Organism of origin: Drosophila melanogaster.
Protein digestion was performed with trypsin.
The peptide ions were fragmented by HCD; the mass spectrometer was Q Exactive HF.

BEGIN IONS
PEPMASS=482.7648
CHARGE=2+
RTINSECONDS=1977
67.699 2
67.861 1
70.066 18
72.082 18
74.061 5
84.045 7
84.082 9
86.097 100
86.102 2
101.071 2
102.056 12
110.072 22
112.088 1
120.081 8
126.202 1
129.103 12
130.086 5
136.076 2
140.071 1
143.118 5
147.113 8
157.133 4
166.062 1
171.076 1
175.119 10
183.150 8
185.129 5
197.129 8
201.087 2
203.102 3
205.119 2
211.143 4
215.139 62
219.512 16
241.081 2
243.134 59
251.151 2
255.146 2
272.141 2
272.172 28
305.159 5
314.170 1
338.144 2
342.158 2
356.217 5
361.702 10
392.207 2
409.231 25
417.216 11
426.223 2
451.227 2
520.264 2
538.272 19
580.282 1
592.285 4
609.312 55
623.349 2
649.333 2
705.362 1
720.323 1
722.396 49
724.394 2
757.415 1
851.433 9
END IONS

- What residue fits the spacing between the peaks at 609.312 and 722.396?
  A difference of 113.084 is observed; it matches leucine or isoleucine (L/I), residue mass 113.084.

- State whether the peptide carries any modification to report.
  No, none to report.

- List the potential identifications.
  * LEIAEHPR: 99%

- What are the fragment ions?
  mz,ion
70.066,imm. P
84.045,imm. E-H2O
86.097,imm. L/I
102.056,imm. E
110.072,imm. H
112.088,imm. R-NH3
157.133,IA-CO internal
175.119,y1
185.129,IA internal
201.087,AE internal
215.139,a2
243.134,b2
255.146,y2-NH3
272.172,y2
305.159,y5++
314.170,EIA internal
338.144,AEH internal
356.217,b3
361.702,y6++
392.207,y3-NH3
409.231,y3
417.216,y7-H2O++
426.223,y7++
451.227,IAEH internal
520.264,y4-H2O
538.272,y4
592.285,y5-NH3
609.312,y5
705.362,y6-NH3
722.396,y6
851.433,y7

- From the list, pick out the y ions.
  y1, y2, y3, y4, y5, y6 and y7.